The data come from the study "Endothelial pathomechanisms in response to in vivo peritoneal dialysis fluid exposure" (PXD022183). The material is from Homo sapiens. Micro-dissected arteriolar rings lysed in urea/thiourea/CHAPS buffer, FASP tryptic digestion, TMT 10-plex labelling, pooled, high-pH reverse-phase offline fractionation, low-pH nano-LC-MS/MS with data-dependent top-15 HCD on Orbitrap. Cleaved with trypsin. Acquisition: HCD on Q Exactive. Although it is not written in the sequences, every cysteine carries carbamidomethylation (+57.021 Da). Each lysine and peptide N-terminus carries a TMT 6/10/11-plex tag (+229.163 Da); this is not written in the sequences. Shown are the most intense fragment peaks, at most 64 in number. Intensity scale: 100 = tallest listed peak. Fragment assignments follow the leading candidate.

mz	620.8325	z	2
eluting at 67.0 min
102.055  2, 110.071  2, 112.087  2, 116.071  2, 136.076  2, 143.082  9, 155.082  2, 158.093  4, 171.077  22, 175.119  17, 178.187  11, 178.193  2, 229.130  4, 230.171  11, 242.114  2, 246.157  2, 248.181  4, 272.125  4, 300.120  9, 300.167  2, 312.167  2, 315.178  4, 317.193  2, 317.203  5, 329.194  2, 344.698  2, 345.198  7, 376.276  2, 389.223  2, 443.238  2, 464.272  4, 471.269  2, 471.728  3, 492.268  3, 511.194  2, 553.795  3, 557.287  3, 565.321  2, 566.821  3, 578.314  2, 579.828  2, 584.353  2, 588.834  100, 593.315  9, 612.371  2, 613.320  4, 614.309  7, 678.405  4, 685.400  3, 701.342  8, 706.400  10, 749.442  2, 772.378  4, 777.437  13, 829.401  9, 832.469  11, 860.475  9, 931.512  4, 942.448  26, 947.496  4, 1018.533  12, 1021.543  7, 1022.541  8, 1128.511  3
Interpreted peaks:
y1 +R 175.119
y2 +A 246.157
y3 +A 317.193
b1 +D 345.198
b2 +F 492.268
b3 +T 593.315
b4 +L 706.400
b5 +A 777.437
y1-NH3 158.093
y2-NH3 229.130
y3-NH3 300.167
y5-CH4SO 471.269
y6-CH4SO 584.353
y7-CH4SO 685.400
y8-CH4SO 832.469
b6-CH4SO 860.475
b7-CH4SO 931.512
a1 317.203
a2 464.272
a3 565.321
a4 678.405
a5 749.442
prec-CH4SO^2 588.834
imm(R-NH3) 112.087
cleaved tag 230.171
Peptide matches: {"DFTLAM(+15.99)AAR": 0.99}
Modified residues: oxidation on M6 | Monoisotopic mass: 1239.6484 Da | Explained intensity: 54% | Bonds covered: 8 of 8 | Source protein: Olfactomedin-like protein 3 (OLFML3, Q9NRN5) | Taxon: Homo sapiens | Observed mass: 1239.650 Da